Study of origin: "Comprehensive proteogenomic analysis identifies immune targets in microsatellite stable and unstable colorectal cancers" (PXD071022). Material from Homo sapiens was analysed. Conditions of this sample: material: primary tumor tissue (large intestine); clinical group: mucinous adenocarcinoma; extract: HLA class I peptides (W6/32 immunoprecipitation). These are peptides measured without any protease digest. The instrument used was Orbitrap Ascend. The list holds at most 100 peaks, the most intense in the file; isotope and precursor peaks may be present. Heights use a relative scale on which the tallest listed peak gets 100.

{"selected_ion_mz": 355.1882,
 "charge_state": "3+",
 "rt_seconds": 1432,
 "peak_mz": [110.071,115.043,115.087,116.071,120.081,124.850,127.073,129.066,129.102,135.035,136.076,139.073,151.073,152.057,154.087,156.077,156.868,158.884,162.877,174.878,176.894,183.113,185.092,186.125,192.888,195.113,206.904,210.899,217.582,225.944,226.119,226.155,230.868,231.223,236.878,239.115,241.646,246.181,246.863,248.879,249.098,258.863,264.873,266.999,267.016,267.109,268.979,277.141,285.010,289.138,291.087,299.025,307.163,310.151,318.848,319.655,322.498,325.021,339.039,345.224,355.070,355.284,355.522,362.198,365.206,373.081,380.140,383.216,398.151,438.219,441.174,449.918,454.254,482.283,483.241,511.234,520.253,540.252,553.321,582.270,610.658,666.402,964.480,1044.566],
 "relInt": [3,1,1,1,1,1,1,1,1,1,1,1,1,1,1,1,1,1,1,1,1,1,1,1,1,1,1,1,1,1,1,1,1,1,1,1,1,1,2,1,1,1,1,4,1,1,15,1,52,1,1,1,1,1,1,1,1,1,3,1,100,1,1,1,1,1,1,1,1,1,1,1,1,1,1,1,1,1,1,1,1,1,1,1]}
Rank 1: HEMLAHRAV
Assignment confidence: 0.90
PTMs: none
Molecular formula: C45H74N16O12S
Calculated monoisotopic mass: 1062.5393 Da
Precursor error: +3.3 ppm
Cleavages seen: 6 of 8
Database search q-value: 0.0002
Protein match: Influenza virus NS1A-binding protein (IVNS1ABP, Q9Y6Y0)
Residues: 41-49
Protein's organism: Homo sapiens
Neutral mass: 1062.543 Da
Stretches of unproven order: H1-E2, A8-V9
What each peak is: 345.22 is y3; 482.28 is y4; 241.65 is y4++; 553.32 is y5; 666.40 is y6; 267.11 is b2; 398.15 is b3; 511.23 is b4; 582.27 is b5; 438.22 is b7++; 249.10 is b2-H2O; 380.14 is b3-H2O; 239.12 is a2; 483.24 is a4; 110.07 is imm. H